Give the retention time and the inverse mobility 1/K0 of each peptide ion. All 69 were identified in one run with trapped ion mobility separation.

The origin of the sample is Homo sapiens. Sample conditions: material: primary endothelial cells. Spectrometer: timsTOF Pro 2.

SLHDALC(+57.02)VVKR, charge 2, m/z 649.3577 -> 1/K0 1.000, RT 17.6 min
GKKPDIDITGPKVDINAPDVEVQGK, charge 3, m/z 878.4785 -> 1/K0 0.997, RT 32.5 min
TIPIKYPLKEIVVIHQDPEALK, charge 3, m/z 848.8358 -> 1/K0 1.124, RT 43.2 min
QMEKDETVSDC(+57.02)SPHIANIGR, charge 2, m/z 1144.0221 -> 1/K0 1.250, RT 18.5 min
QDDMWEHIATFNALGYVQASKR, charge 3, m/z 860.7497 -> 1/K0 1.103, RT 53.2 min
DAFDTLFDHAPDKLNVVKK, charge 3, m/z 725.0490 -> 1/K0 0.981, RT 43.5 min
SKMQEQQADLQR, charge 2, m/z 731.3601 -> 1/K0 1.006, RT 8.0 min
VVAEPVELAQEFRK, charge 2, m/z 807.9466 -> 1/K0 1.123, RT 36.6 min
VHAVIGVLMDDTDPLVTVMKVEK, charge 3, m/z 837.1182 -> 1/K0 1.064, RT 57.3 min
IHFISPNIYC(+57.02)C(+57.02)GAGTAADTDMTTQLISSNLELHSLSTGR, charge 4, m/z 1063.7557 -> 1/K0 1.111, RT 55.8 min
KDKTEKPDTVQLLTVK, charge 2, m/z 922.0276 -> 1/K0 1.125, RT 20.0 min
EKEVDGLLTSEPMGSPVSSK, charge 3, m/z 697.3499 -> 1/K0 0.908, RT 31.6 min
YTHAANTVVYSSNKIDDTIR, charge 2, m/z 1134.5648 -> 1/K0 1.257, RT 20.5 min
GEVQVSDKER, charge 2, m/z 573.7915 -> 1/K0 0.904, RT 6.8 min
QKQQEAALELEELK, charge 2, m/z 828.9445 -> 1/K0 1.086, RT 27.2 min
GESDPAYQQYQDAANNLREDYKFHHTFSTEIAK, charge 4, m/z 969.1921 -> 1/K0 1.080, RT 36.2 min
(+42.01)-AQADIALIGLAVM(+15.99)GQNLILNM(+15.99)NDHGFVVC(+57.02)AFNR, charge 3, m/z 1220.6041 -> 1/K0 1.307, RT 63.9 min
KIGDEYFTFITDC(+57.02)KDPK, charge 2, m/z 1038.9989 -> 1/K0 1.207, RT 38.4 min
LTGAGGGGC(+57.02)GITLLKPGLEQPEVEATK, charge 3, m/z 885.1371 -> 1/K0 1.030, RT 39.8 min
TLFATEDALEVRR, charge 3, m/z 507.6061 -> 1/K0 0.775, RT 32.1 min
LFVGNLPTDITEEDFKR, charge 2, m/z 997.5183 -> 1/K0 1.201, RT 47.2 min
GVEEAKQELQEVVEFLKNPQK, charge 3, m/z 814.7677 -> 1/K0 1.046, RT 56.8 min
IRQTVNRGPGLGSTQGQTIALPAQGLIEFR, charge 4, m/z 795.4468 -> 1/K0 1.044, RT 48.7 min
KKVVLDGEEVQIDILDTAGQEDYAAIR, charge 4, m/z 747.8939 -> 1/K0 0.945, RT 49.3 min
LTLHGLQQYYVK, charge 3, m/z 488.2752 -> 1/K0 0.794, RT 31.9 min
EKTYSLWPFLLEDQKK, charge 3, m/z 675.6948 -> 1/K0 0.946, RT 50.8 min
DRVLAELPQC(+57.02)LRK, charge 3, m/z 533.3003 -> 1/K0 0.817, RT 27.0 min
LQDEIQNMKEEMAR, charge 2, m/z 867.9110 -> 1/K0 1.125, RT 24.0 min
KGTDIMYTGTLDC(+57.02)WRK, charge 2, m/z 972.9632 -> 1/K0 1.165, RT 29.8 min
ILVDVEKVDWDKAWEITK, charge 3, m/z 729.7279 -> 1/K0 0.957, RT 51.2 min
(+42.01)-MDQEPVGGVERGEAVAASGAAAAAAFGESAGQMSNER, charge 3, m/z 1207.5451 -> 1/K0 1.398, RT 53.7 min
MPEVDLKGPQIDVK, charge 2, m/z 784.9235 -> 1/K0 1.101, RT 34.2 min
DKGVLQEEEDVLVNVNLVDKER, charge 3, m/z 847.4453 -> 1/K0 1.104, RT 48.7 min
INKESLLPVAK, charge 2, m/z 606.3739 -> 1/K0 0.943, RT 21.8 min
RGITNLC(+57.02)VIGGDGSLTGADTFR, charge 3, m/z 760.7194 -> 1/K0 1.051, RT 43.0 min
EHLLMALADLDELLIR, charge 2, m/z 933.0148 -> 1/K0 1.178, RT 62.7 min
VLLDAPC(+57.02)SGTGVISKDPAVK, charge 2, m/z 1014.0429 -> 1/K0 1.250, RT 30.8 min
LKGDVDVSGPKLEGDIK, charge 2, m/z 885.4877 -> 1/K0 1.116, RT 21.6 min
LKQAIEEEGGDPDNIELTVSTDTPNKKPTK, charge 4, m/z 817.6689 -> 1/K0 1.012, RT 25.1 min
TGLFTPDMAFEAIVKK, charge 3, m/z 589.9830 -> 1/K0 0.882, RT 55.5 min
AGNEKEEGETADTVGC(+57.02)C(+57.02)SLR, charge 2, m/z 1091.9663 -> 1/K0 1.195, RT 12.6 min
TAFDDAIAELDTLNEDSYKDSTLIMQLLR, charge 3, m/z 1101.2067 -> 1/K0 1.123, RT 64.0 min
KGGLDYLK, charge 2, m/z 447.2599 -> 1/K0 0.832, RT 15.2 min
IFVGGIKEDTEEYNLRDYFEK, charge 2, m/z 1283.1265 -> 1/K0 1.383, RT 44.1 min
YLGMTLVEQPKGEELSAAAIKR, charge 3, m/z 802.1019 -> 1/K0 1.092, RT 37.7 min
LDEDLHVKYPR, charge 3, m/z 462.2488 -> 1/K0 0.794, RT 18.0 min
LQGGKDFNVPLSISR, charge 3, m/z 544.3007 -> 1/K0 0.772, RT 33.6 min
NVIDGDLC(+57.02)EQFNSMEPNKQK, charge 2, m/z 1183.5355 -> 1/K0 1.274, RT 35.6 min
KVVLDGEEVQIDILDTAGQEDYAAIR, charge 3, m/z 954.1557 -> 1/K0 1.090, RT 53.5 min
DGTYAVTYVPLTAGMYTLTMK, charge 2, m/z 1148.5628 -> 1/K0 1.287, RT 60.2 min
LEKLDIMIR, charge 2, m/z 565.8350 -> 1/K0 0.936, RT 32.4 min
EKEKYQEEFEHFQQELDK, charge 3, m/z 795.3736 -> 1/K0 0.929, RT 31.5 min
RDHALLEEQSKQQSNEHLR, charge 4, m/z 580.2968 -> 1/K0 0.857, RT 8.8 min
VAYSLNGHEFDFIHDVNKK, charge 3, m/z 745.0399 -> 1/K0 0.993, RT 37.3 min
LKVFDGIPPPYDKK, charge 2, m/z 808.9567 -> 1/K0 1.084, RT 29.5 min
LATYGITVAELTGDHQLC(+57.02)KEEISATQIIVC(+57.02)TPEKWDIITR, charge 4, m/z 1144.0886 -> 1/K0 1.221, RT 59.1 min
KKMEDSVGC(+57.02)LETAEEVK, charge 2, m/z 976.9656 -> 1/K0 1.120, RT 18.2 min
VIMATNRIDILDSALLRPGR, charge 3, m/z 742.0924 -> 1/K0 1.001, RT 50.8 min
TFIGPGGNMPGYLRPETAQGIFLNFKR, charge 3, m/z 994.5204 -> 1/K0 1.096, RT 54.4 min
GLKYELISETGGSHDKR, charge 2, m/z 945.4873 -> 1/K0 1.212, RT 16.8 min
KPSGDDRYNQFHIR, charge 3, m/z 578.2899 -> 1/K0 0.847, RT 12.6 min
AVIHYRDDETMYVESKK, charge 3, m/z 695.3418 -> 1/K0 0.969, RT 15.3 min
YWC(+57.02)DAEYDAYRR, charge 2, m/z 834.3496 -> 1/K0 1.076, RT 20.2 min
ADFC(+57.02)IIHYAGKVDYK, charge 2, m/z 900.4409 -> 1/K0 1.196, RT 32.5 min
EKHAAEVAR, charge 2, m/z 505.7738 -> 1/K0 0.817, RT 1.2 min
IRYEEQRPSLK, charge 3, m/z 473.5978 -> 1/K0 0.767, RT 11.0 min
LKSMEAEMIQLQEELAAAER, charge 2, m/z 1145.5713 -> 1/K0 1.261, RT 56.2 min
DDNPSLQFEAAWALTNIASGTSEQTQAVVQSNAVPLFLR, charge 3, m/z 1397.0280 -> 1/K0 1.248, RT 63.5 min
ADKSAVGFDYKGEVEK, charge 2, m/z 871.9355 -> 1/K0 1.112, RT 16.1 min